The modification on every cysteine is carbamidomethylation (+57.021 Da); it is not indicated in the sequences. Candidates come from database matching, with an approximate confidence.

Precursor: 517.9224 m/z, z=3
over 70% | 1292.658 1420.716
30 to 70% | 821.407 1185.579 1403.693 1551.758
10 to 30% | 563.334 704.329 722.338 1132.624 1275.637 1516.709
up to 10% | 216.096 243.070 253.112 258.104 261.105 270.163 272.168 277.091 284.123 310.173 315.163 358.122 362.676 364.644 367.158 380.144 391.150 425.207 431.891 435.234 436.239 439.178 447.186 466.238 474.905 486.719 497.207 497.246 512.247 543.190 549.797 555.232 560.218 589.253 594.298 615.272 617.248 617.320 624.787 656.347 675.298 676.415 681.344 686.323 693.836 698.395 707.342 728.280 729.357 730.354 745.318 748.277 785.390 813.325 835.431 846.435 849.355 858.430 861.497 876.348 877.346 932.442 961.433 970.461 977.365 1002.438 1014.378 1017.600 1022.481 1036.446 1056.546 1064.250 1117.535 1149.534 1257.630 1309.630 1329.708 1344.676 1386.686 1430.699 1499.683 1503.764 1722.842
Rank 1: MQCDRGQLKYPR (0.99)
Mods: only the fixed ones
Chemical formula: C64H106N22O19S2
Monoisotopic mass: 1550.7446 Da
Error: +0.5 ppm
Share of listed intensity explained: 51%
Bonds covered: 8 of 11
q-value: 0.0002
Protein's organism: Homo sapiens
Observed mass: 1550.745 Da
Stretches of unproven order: G6-Q7, Y10-R12
Annotation: 435.23 is y_3, 512.25 is parent-NH3+++, 563.33 is y_4, 676.42 is y_5, 861.50 is y_7, 876.35 is b_7, 1017.60 is y_8, 1117.54 is b_9, 1132.62 is y_9, 1275.64 is y_10-NH3, 1292.66 is y_10, 1403.69 is y_11-NH3, 1420.72 is y_11, 1551.76 is parent

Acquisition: Organism of origin: Homo sapiens. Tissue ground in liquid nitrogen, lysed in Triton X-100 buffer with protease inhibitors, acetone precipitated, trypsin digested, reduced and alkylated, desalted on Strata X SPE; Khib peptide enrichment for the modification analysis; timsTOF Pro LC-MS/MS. Enzyme used for proteolysis: trypsin. MS instrument: timsTOF Pro. Fragments with a clear isotope pattern were recalculated as singly charged ions.